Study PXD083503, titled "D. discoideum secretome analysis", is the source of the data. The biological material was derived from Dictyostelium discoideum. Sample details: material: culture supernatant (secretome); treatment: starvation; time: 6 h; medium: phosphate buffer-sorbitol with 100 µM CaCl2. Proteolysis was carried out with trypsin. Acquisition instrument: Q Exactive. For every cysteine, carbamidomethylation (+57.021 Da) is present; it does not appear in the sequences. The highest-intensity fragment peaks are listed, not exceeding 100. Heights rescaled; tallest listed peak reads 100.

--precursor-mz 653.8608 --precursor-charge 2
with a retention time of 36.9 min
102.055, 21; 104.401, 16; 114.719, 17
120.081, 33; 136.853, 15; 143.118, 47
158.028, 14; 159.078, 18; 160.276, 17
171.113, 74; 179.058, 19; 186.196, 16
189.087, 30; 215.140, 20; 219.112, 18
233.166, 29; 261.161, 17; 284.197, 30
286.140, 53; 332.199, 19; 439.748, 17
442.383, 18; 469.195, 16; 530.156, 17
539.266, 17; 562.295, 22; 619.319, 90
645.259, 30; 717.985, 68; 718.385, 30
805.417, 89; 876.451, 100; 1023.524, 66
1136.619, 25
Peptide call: AVLFASVGTTGQR [confident, 99%]
Elemental formula: C57H95N17O18
Monoisotopic mass: 1305.7041 Da
Precursor error: +2.3 ppm
Share of listed intensity explained: 63%
Cleavages seen: 7 of 12
From protein: Putative aldehyde dehydrogenase family 7 member A1 homolog (DDB_G0276821, P83401)
Residues: 287-299
Observed mass: 1305.707 Da
Annotated peaks:
876.451 → y9
619.319 → y6
805.417 → y8
171.113 → b2
1023.524 → y10
143.118 → a2
120.081 → F immonium
284.197 → b3
718.385 → y7
233.166 → internal-LF-CO
1136.619 → y11
562.295 → y5
332.199 → internal-LFA
159.078 → internal-AS
219.112 → internal-FA
261.161 → internal-LF